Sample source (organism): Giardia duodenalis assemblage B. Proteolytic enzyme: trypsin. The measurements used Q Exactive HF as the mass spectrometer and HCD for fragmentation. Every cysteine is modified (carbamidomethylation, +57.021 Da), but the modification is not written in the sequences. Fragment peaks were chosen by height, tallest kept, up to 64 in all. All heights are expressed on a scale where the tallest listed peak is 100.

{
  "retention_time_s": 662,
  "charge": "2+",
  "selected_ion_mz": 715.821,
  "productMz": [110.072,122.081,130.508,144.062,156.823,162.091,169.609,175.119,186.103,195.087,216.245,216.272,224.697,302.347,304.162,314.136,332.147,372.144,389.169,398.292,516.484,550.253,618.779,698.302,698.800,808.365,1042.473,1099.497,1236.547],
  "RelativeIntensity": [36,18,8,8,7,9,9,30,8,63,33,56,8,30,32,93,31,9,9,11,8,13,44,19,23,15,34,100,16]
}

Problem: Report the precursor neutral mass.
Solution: That works out to 1429.627 Da: (m/z − 1.00728) × 2.

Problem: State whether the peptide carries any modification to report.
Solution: No, there is none to report.

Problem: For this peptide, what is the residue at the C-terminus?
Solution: Arginine [R].

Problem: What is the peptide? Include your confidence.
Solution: GHHGPHCSKEER
Confidence in the match: 99%

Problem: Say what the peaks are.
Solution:
110.072	immonium H
175.119	y1
195.087	b2
304.162	y2
314.136	b3-H2O
332.147	b3
389.169	b4
550.253	y9 2+
618.779	y10 2+
808.365	y6
1042.473	y8
1099.497	y9
1236.547	y10

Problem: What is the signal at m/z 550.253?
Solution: m/z 550.253 is y9 2+: the last 9 residues (GPHCSKEER), charge 2+.

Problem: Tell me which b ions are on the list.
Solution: b2, b3 and b4.